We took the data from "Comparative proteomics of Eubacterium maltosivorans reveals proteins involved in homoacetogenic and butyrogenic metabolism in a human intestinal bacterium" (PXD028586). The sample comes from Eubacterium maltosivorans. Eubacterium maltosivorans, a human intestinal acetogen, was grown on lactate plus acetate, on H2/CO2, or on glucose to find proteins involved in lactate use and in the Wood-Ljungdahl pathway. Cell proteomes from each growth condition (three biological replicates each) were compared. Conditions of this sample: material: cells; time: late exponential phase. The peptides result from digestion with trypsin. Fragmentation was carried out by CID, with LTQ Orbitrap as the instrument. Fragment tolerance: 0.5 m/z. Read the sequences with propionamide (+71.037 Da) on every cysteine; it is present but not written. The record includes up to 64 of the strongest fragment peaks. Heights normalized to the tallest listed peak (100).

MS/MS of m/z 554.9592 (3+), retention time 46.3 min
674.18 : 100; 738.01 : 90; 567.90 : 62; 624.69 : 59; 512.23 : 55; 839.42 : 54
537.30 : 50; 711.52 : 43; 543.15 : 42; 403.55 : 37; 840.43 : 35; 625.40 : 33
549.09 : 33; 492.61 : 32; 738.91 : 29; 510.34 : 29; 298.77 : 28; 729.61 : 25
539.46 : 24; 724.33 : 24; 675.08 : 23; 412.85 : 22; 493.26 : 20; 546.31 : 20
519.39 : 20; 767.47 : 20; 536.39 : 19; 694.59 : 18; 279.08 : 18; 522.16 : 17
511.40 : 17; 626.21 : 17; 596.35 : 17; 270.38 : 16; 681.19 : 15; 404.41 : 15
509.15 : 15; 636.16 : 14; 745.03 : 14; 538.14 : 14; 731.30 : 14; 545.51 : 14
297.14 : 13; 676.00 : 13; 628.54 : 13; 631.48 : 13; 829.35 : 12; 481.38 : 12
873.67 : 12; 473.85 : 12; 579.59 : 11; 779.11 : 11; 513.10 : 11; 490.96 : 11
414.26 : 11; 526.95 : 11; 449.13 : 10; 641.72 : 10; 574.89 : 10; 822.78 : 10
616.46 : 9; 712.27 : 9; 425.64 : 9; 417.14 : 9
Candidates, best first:
1. ERPELVDLDGHQVR - very high, 99%
Modifications: none
Chemical formula: C70H115N23O24
Calculated monoisotopic mass: 1661.8485 Da
Explained intensity: 28%
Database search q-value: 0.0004
Source protein: ABC transporter ATP-binding protein (CPZ25_008135, A0A4P9C720)
Protein positions: 300-313
Measured neutral mass: 1661.856 Da
Residues whose order the peaks leave open: R2-E4, Q12-V13
Peak identities:
  412.85 y7++
  512.23 b4
  513.10 b4 13C
  539.46 y4
  549.09 precursor-H2O+++
  596.35 y5
  625.40 b5
  626.21 b5 13C
  631.48 b11++
  711.52 y6
  724.33 b6
  745.03 b13++
  767.47 y13++
  839.42 b7
  840.43 b7 13C